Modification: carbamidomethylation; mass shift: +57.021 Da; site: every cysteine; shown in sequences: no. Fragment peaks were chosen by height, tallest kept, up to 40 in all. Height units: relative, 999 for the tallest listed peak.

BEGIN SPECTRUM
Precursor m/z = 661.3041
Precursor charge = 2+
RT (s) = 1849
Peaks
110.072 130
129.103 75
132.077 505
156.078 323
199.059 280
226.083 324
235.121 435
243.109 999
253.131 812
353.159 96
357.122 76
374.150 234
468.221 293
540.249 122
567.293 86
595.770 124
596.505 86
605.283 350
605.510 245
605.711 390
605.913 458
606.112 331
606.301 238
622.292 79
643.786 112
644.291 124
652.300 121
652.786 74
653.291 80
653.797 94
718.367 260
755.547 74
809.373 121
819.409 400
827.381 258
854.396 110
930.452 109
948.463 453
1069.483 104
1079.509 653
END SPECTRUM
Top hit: NQMETLHSQPH - 99%
Molecular formula: C54H84N18O19S
Precursor mass error: +4.2 ppm
Explained intensity: 66%
From protein: Probable methyltransferase-like protein 25 (METTL25, Q8N6Q8)
Residues: 291-301
Organism: Homo sapiens
Precursor neutral mass: 1320.594 Da
Annotated peaks: b2 = 243.109; y2 = 253.131; y9 = 1079.509; y8 = 948.463; y2-H2O = 235.121; y7 = 819.409; y5 = 605.283; b2-NH3 = 226.083; y1 = 156.078; y4 = 468.221; y6 = 718.367; b3 = 374.150; imm(H) = 110.072; y10-NH3++ = 595.770; y9++ = 540.249; prec-H2O++ = 652.300; b7 = 854.396; y8-H2O = 930.452; b9 = 1069.483; HSQ internal = 353.159; prec-NH3++ 2nd isotope = 653.797; prec-NH3++ isotope = 653.291; b3-NH3 = 357.122; prec-NH3++ = 652.786

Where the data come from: Source species: Homo sapiens. Tandem mass spectra were obtained by HCD.